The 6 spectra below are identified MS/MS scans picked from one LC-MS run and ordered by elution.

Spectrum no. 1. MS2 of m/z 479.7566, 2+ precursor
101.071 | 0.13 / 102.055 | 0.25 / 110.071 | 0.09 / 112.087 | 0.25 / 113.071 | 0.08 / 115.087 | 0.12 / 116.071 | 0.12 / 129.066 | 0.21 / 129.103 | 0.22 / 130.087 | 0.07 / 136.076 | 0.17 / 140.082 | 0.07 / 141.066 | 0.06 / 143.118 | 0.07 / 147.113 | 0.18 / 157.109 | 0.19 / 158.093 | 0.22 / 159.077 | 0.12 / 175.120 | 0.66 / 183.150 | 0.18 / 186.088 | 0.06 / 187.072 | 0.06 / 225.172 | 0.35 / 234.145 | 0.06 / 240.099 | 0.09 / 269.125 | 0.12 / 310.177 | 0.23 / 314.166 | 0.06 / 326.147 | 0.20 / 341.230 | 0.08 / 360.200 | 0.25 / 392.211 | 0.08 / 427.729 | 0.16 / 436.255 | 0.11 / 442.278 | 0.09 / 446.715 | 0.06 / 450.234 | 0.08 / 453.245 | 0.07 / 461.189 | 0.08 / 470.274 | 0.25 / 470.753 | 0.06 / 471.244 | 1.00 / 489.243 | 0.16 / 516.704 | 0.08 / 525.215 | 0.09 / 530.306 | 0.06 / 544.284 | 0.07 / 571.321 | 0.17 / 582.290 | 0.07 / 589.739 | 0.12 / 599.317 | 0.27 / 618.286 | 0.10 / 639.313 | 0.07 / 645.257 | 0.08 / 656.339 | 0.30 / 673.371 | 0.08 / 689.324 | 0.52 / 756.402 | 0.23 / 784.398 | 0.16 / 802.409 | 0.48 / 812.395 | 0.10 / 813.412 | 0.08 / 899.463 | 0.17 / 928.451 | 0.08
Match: RIAEEGQR
Reliability: very strong, 99%
Mass error: -0.6 ppm
Fragment matches: Imm-Q 101.07, Imm-E 102.06, Imm-R-NH3 112.09, y1-H2O 157.11, y1-NH3 158.09, internal-EG-CO 159.08, y1 175.12, internal-GQ 186.09, internal-EG 187.07, b3 341.23, y3 360.20, a4 442.28, b4-NH3 453.25, b4 470.27, parent-H2O++ 470.75, parent-NH3++ 471.24, y4 489.24, a5 571.32, b5-NH3 582.29, b5 599.32, y5 618.29, b6-NH3 639.31, b6 656.34, y6 689.32, a7 756.40, b7 784.40, y7 802.41

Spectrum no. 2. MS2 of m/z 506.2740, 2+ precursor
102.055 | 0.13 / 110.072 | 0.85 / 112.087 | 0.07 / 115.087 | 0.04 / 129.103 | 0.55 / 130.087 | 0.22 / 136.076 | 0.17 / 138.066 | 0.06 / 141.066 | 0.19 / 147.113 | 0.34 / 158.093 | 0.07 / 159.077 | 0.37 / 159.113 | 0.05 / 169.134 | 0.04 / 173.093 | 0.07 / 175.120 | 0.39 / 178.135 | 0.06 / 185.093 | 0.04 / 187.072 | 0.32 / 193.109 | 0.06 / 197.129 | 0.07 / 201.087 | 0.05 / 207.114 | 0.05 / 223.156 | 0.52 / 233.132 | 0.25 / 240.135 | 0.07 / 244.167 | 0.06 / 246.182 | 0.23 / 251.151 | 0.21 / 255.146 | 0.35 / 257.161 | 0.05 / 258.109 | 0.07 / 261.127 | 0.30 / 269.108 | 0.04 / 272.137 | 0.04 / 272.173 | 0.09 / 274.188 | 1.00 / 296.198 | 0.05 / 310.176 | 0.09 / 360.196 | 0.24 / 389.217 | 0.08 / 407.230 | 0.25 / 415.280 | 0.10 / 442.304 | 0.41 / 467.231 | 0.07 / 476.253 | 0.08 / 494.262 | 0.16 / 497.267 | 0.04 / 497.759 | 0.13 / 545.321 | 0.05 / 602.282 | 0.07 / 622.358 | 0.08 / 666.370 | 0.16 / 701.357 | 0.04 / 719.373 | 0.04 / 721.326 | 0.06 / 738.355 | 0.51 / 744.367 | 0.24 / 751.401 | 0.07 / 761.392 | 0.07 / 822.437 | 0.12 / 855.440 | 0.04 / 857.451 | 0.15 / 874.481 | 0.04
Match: HITDRDVR
Reliability: very strong, 99%
Mass error: +7.6 ppm
Fragment matches: Imm-H 110.07, Imm-R-NH3 112.09, y1-NH3 158.09, y1 175.12, a2 223.16, b2 251.15, y2-NH3 257.16, internal-DR 272.14, y2 274.19, y3 389.22, b4 467.23, parent-H2O++ 497.27, parent-NH3++ 497.76, y4 545.32, b6-NH3 721.33, b6 738.36, y6-NH3 744.37, y6 761.39, y7-NH3 857.45, y7 874.48

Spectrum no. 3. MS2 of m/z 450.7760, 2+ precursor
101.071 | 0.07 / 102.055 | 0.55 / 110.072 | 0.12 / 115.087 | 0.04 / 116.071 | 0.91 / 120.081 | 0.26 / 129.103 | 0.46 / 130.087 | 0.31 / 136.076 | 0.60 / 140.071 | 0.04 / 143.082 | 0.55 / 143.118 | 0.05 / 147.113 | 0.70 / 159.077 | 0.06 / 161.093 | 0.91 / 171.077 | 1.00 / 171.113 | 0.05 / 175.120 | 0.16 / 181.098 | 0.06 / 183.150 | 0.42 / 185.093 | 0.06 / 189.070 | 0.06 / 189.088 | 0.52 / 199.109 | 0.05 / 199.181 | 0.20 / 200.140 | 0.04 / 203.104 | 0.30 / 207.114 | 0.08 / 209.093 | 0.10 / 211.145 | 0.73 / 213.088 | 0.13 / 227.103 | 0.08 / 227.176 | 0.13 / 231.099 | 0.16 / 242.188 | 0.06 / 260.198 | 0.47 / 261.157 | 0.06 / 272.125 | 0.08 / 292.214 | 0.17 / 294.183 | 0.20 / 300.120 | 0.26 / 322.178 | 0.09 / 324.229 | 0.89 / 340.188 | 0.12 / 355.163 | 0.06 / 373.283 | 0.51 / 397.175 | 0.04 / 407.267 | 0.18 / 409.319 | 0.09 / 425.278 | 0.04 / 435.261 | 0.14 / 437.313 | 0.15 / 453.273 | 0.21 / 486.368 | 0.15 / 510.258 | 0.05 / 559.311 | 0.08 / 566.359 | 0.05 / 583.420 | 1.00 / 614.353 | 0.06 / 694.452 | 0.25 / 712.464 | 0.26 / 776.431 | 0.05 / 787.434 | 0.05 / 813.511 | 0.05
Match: STEPILIK
Reliability: very strong, 99%
Mass error: +5.2 ppm
Fragment matches: Imm-E 102.06, y1-H2O 129.10, y1-NH3 130.09, y1 147.11, a2 161.09, b2-H2O 171.08, internal-PI-CO 183.15, b2 189.09, internal-EP-CO 199.11, internal-IL-CO 199.18, internal-TE-CO 203.10, internal-EP-H2O 209.09, internal-PI 211.15, internal-TE-H2O 213.09, internal-EP 227.10, internal-IL 227.18, internal-TE 231.10, y2-H2O 242.19, y2 260.20, y5++ 292.21, b3-H2O 300.12, internal-EPI-H2O 322.18, internal-PIL 324.23, internal-EPI 340.19, y3 373.28, b4-H2O 397.18, internal-PILI 437.31, internal-EPIL 453.27, y4 486.37, b5-H2O 510.26, y5 583.42, y6-H2O 694.45, y6 712.46, y7 813.51

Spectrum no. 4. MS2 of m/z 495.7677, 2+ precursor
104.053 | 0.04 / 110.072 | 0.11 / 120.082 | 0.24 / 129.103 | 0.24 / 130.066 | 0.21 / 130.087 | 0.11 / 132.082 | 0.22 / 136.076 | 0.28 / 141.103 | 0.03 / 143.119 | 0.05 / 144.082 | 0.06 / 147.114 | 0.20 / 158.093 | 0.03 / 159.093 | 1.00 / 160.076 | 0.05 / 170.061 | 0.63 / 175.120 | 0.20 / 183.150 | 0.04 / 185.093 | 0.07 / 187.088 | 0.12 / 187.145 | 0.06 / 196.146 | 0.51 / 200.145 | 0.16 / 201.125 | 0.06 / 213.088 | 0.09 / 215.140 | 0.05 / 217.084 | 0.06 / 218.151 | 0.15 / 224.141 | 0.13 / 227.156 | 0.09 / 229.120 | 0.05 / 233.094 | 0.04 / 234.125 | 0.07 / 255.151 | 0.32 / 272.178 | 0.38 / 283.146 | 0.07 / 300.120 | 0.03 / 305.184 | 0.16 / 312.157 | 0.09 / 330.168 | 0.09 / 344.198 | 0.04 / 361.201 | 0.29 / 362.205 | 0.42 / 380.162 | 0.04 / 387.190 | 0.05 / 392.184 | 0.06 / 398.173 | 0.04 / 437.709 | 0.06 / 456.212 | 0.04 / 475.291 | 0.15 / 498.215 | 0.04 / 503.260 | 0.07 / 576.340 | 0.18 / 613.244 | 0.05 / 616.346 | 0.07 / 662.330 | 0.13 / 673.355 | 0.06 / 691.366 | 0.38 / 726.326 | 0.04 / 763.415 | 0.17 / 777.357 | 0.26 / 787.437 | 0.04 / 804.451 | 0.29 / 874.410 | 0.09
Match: WLDTLGSAK
Reliability: strong, 90%
Next best: WLDTIGSAK (very weak, 10%)
These differ only by I and L, which have the same mass.
Mass error: +2.7 ppm
Fragment matches, taking the likeliest candidate: y1-H2O 129.10, y1-NH3 130.09, y1 147.11, Imm-W 159.09, y2-NH3 201.13, y2 218.15, a2 272.18, y3 305.18, internal-LDT-H2O 312.16, internal-LDT 330.17, y4-H2O 344.20, y4 362.21, internal-DTLG 387.19, y5 475.29, y6 576.34, y7-H2O 673.36, y7 691.37, y8 804.45

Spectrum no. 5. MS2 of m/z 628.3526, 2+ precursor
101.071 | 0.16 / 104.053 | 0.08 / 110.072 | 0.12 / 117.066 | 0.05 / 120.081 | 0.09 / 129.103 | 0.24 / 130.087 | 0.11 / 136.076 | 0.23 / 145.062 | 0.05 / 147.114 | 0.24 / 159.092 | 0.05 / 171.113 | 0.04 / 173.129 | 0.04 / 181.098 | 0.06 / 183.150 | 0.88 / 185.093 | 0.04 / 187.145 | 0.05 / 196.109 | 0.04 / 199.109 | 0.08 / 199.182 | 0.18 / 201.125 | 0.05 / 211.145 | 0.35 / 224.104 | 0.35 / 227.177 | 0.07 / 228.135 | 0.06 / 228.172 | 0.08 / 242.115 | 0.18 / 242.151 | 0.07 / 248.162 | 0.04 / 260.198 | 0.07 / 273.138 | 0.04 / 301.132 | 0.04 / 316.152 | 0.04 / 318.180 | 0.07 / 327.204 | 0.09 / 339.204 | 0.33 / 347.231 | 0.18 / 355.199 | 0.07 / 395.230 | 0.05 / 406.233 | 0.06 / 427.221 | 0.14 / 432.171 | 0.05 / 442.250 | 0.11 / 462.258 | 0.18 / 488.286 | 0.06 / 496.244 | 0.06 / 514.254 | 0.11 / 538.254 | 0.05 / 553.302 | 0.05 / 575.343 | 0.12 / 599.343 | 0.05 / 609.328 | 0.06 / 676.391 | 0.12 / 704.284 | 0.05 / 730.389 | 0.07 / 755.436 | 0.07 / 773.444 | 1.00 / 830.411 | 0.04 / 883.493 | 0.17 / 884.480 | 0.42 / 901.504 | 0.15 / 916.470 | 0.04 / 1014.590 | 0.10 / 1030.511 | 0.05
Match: GSPIQPTLDSLK
Reliability: very strong, 99%
Mass error: +6.9 ppm
Fragment matches: Imm-Q 101.07, a2 117.07, y1-H2O 129.10, y1-NH3 130.09, b2 145.06, y1 147.11, internal-PT-CO 171.11, internal-SL-CO 173.13, internal-PT-H2O 181.10, internal-PI-CO 183.15, internal-SP 185.09, internal-PT 199.11, internal-SL 201.13, internal-PI 211.15, b3-H2O 224.10, b3 242.12, internal-IQ 242.15, y2 260.20, internal-LDS 316.15, a4 327.20, internal-PIQ 339.20, y3 347.23, b4 355.20, internal-PTLD 427.22, y8-H2O++ 442.25, y4 462.26, internal-PTLDS 514.25, y5 575.34, y6 676.39, y7-H2O 755.44, y7 773.44, y8-H2O 883.49, y8-NH3 884.48, y8 901.50, y9 1014.59

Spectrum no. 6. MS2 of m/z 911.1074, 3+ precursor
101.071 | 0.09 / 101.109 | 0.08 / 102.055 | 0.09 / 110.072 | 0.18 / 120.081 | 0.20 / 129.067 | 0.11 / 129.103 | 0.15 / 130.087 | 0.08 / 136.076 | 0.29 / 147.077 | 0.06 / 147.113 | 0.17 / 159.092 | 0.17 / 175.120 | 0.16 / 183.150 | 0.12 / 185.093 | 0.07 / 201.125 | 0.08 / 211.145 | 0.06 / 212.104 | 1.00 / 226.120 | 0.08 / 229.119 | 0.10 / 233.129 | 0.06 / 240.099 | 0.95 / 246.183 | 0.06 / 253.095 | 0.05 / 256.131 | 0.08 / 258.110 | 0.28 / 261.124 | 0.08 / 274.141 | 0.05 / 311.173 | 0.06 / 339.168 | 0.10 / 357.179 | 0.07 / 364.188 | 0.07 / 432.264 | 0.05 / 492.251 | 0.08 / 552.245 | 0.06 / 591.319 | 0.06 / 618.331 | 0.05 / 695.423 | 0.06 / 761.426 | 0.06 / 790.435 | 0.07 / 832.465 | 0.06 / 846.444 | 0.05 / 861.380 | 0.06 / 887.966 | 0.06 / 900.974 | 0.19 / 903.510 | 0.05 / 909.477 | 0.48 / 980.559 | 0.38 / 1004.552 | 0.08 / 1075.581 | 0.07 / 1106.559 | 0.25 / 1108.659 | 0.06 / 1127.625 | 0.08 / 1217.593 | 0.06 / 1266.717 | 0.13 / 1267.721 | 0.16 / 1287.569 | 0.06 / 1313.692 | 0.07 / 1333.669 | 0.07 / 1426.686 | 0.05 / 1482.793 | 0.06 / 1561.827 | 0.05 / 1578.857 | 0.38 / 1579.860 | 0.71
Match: NNDTVHDFTKDPIQPYIDGEWVK
Reliability: strong, 90%
Mass error: +2.9 ppm
Fragment matches: Imm-Q 101.07, Imm-K 101.11, Imm-E 102.06, Imm-H 110.07, Imm-F 120.08, y1-H2O 129.10, y1-NH3 130.09, Imm-Y 136.08, y1 147.11, Imm-W 159.09, y2 246.18, y3 432.26, y5 618.33, y7 846.44, y9 1106.56, y10-NH3 1217.59, b11 1287.57

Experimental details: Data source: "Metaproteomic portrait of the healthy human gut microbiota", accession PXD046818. Re-analysis of ten public label-free fecal metaproteomics datasets from healthy adults across several countries, aiming to define core and variable gut microbial functions and taxon contributions to metabolic pathways. Results are rank-based or averaged across datasets because preparation and analytical methods differ. Conditions of this sample: organism: human gut metagenome; material: feces; clinical group: healthy. Peptides were generated by digestion with trypsin. Instrument: orbitrap, HCD.